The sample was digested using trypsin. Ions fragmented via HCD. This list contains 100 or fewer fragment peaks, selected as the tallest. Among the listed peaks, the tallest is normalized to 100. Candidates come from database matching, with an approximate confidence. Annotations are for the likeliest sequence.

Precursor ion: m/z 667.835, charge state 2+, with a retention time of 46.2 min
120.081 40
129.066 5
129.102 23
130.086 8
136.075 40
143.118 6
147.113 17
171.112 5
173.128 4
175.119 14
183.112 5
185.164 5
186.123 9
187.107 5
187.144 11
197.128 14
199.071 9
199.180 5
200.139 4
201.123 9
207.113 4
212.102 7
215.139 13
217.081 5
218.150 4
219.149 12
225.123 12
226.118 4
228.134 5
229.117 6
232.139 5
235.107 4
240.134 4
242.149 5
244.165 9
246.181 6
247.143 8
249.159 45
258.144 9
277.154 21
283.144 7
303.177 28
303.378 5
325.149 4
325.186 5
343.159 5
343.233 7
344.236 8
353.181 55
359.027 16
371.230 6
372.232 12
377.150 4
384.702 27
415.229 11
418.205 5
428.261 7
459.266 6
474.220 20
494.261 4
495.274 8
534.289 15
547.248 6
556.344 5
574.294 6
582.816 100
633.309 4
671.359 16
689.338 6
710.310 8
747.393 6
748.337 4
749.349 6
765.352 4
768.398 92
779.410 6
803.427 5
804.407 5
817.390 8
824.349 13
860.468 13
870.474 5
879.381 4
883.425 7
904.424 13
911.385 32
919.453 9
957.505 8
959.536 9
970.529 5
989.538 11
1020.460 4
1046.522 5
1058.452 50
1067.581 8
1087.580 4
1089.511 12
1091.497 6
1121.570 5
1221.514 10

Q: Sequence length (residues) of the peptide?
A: The peptide is 12 residues long.

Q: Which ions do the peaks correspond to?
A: 175.119 [y1 +R], 232.139 [y2 +G], 459.266 [y4 +VQ], 574.294 [y5 +D], 768.398 [y7 +PP], 384.702 [y7(2+)], 883.425 [y8 +D], 225.123 [b2 +(pyro)-QI], 353.181 [b3 +Q], 207.113 [b2-H2O], 197.128 [a2], 325.186 [a3], 343.159 [int(QVD)]

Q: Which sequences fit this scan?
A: (pyro)-QIQVDPPDVQGR
Certainty: 90%
Likely also present: IYFSNYEDQR, charge 2, m/z 667.80; its peaks: 277.154 [b2], 303.177 [y2], 418.205 [y3], 547.248 [y4], 710.310 [y5], 824.349 [y6], 911.385 [y7], 1058.452 [y8], 1221.514 [y9]